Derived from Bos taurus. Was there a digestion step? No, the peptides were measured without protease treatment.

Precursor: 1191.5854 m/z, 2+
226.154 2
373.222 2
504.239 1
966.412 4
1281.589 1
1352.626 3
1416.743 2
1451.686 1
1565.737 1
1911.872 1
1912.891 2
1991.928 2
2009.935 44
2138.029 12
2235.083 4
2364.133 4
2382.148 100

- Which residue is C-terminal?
  R, that is, arginine.

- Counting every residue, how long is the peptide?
  Peptide length = 21 residues.

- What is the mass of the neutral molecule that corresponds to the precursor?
  By the relation M = (m/z − 1.00728) × 2, M is 2381.156 Da.

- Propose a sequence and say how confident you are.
  FPKPPSYNVATTLPSYDEAER
Match confidence: 99%
Competing matches: none found

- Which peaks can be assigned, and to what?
  int. PK: 226.15
b3: 373.22
y4: 504.24
y8: 966.41
y11: 1281.59
y12: 1352.63
b13: 1416.74
y13: 1451.69
y14: 1565.74
y17: 1912.89
y18-H2O: 1991.93
y18: 2009.94
y19: 2138.03
y20: 2235.08
precursor: 2382.15